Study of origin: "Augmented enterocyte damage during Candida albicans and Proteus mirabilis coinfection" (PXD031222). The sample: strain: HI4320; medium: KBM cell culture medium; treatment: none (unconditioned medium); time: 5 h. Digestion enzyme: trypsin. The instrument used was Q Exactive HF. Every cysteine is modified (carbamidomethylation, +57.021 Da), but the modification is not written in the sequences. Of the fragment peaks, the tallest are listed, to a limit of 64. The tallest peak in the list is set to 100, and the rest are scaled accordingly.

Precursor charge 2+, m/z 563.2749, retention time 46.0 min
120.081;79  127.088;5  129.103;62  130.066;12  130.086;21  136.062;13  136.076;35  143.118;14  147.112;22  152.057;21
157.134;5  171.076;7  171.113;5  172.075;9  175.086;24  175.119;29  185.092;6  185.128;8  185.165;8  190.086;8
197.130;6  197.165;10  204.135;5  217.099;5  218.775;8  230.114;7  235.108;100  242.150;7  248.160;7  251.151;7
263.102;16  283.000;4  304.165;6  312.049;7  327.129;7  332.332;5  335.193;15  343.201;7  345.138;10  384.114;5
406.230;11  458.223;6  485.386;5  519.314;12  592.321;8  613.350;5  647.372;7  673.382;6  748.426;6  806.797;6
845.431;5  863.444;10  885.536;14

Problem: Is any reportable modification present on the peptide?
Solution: No, none.

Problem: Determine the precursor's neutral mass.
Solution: The m/z less the proton mass (1.00728), all multiplied by 2, is 1124.535 Da.

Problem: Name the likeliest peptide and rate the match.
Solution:
  DFDTQLASTK (confident, 99%)

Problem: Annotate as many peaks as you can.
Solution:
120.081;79[imm(F)]  127.088;5[?]  129.103;62[y1-18]  130.066;12[?]  130.086;21[y1-17]  136.062;13[?]  136.076;35[?]  143.118;14[?]  147.112;22[y1]  152.057;21[?]
157.134;5[internal LA-28]  171.076;7[?]  171.113;5[?]  172.075;9[?]  175.086;24[?]  175.119;29[?]  185.092;6[?]  185.128;8[internal LA]  185.165;8[?]  190.086;8[?]
197.130;6[?]  197.165;10[?]  204.135;5[?]  217.099;5[?]  218.775;8[?]  230.114;7[internal TQ]  235.108;100[a2]  242.150;7[internal QL]  248.160;7[y2]  251.151;7[y5-18^2]
263.102;16[b2]  283.000;4[?]  304.165;6[?]  312.049;7[?]  327.129;7[internal DTQ-18]  332.332;5[?]  335.193;15[y3]  343.201;7[?]  345.138;10[internal DTQ]  384.114;5[?]
406.230;11[y4]  458.223;6[internal DTQL]  485.386;5[?]  519.314;12[y5]  592.321;8[?]  613.350;5[?]  647.372;7[y6]  673.382;6[?]  748.426;6[y7]  806.797;6[?]
845.431;5[y8-18]  863.444;10[y8]  885.536;14[?]

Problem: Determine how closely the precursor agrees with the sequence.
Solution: We calculate m/z 563.2748, so the error is +0.2 ppm.